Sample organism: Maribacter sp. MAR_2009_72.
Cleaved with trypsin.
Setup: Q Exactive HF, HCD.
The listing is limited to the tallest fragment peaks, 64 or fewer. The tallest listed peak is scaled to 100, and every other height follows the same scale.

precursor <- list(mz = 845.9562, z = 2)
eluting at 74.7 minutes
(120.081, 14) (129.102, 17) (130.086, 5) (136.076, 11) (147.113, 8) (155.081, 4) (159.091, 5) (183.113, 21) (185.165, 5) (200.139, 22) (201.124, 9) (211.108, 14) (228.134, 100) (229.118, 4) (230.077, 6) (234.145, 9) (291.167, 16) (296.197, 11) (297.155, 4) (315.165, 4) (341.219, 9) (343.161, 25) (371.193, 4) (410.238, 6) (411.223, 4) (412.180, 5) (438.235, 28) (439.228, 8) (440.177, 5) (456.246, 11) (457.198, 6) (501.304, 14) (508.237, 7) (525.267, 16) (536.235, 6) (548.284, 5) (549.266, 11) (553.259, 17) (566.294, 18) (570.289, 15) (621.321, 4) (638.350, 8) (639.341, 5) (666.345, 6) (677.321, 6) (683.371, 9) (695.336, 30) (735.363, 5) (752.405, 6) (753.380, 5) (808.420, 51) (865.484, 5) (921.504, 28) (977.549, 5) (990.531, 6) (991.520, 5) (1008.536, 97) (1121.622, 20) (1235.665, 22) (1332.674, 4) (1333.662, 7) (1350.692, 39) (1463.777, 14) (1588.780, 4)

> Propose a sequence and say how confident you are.
INIDNLSILEQFGSK (0.99)

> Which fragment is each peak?
147.113: y(1)+ +K | 234.145: y(2)+ +S | 291.167: y(3)+ +G | 438.235: y(4)+ +F | 566.294: y(5)+ +Q | 695.336: y(6)+ +E | 808.420: y(7)+ +L | 921.504: y(8)+ +I | 1008.536: y(9)+ +S | 1121.622: y(10)+ +L | 1235.665: y(11)+ +N | 1350.692: y(12)+ +D | 1463.777: y(13)+ +I | 228.134: b(2)+ +IN | 341.219: b(3)+ +I | 456.246: b(4)+ +D | 570.289: b(5)+ +N | 683.371: b(6)+ +L | 129.102: y(1)-H2O+ | 130.086: y(1)-NH3+ | 548.284: y(5)-H2O+ | 549.266: y(5)-NH3+ | 677.321: y(6)-H2O+ | 990.531: y(9)-H2O+ | 1332.674: y(12)-H2O+ | 1333.662: y(12)-NH3+ | 211.108: b(2)-NH3+ | 553.259: b(5)-NH3+ | 666.345: b(6)-NH3+ | 753.380: b(7)-NH3+ | 865.484: b(8)-H2O+ | 200.139: a(2)+ | 183.113: int(LS-H2O) | 201.124: int(LS) | 229.118: int(ID) | 230.077: int(DN) | 297.155: int(NLS-H2O) | 315.165: int(NLS) | 343.161: int(NID) | 371.193: int(LEQ) | 120.081: immonium F

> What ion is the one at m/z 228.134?
That peak, m/z 228.134, is b(2)+: the first 2 residues (IN), charge 1+.

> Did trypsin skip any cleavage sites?
There are none.